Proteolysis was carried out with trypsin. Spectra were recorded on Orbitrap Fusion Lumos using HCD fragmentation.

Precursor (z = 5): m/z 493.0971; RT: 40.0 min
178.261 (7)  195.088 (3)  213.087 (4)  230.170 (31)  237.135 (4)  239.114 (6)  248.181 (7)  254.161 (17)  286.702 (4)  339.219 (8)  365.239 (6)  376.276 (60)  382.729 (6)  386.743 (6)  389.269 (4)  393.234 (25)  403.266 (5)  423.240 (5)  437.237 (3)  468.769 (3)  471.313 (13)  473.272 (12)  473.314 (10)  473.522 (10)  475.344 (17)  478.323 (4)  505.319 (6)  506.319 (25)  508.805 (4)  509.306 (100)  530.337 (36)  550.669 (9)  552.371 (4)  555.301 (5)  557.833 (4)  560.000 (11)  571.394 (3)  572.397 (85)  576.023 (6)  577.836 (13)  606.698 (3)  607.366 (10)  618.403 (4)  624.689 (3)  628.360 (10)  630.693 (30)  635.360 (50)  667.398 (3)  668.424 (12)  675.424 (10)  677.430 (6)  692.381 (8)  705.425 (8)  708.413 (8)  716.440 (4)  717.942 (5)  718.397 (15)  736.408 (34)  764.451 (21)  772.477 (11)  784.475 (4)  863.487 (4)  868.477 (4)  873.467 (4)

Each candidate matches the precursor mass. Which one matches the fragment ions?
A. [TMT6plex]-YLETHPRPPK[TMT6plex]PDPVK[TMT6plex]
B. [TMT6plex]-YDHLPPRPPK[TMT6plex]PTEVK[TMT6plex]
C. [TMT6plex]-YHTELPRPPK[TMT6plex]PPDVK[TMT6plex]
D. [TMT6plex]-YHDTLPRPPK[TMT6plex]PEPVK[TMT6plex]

A, peptide [TMT6plex]-YLETHPRPPK[TMT6plex]PDPVK[TMT6plex]. Compare the matched b and y ions: 16 for A, 5 for B, 10 for C and 7 for D.

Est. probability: 99%
Ions assigned:
y3	572.397
y1	376.276
b3	635.360
y10+++	530.337
b4	736.408
tag ion	230.170
b12+++	630.693
b1	393.234
b2	506.319
int PPK[TMT6plex]PD	764.451
y2	475.344
int PR	254.161
b4-H2O	718.397
y8++	668.424
b10+++	560.000
a3	607.366
a4	708.413
a1	365.239
int TH	239.114
y11+++	576.023
b7-NH3++	555.301
int PPK[TMT6plex]	552.371
b5	873.467
y3++	286.702
a2	478.323
y5	784.475
int PD	213.087
b5++	437.237
int PK[TMT6plex]PD	667.398
Likely interfering peptide: [TMT6plex]-LQPHPGLEK[TMT6plex] (3+), giving b2 471.313, y2 505.319, y3 618.403, y4 675.424, b4 705.425, y5 772.477